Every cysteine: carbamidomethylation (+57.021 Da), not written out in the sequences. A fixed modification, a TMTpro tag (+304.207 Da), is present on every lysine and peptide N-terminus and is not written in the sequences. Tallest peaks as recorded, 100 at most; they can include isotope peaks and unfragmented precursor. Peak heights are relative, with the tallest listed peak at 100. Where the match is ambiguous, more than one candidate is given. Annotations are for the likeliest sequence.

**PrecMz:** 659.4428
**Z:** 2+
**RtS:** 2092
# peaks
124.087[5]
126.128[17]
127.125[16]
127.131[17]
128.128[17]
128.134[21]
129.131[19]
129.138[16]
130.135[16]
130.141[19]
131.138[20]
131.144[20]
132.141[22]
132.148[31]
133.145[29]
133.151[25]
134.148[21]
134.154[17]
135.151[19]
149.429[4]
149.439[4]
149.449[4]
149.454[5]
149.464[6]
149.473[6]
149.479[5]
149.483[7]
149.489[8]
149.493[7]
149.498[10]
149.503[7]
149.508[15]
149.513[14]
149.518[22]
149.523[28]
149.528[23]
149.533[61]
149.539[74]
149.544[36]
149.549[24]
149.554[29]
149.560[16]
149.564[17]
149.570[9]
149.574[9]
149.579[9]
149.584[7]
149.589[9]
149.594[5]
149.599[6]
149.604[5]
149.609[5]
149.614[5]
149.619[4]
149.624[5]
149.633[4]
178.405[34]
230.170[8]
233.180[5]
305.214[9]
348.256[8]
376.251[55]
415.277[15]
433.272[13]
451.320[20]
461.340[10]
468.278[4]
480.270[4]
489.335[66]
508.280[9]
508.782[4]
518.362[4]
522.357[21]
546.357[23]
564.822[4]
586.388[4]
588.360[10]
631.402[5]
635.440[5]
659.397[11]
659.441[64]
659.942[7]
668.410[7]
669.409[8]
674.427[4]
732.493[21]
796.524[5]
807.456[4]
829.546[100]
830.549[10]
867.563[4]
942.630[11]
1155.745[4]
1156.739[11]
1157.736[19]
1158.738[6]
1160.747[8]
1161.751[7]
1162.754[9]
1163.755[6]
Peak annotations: 451.320 -> y1 +K | 522.357 -> y2 +A | 635.440 -> y3 +I | 732.493 -> y4 +P | 829.546 -> y5 +P | 415.277 -> y5 2+ | 942.630 -> y6 +L | 376.251 -> b1 +A | 489.335 -> b2 +L | 586.388 -> b3 +P | 796.524 -> b5 +PI | 867.563 -> b6 +A | 348.256 -> a1 | 461.340 -> a2 | 659.441 -> precursor 2+ | 305.214 -> whole tag | 126.128 -> reporter | 127.125 -> reporter | 127.131 -> reporter | 128.128 -> reporter | 128.134 -> reporter | 129.131 -> reporter | 129.138 -> reporter | 130.135 -> reporter | 130.141 -> reporter | 131.138 -> reporter | 131.144 -> reporter | 132.141 -> reporter | 132.148 -> reporter | 133.145 -> reporter | 133.151 -> reporter | 134.148 -> reporter | 134.154 -> reporter | 135.151 -> reporter | 659.942 -> precursor 2+ 13C | 830.549 -> y5 13C
Interpretation: ALPPIAK, 99%
Formula: C50[13C]14H110N10[15N]4O14; Error: +2.5 ppm; Explained intensity: 52%; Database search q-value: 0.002; Order not shown by the fragments: none

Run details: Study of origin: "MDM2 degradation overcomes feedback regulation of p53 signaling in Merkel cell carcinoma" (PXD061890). Taxon: Homo sapiens. The peptides result from digestion with trypsin. Instrument and fragmentation method: Orbitrap Fusion Lumos, HCD.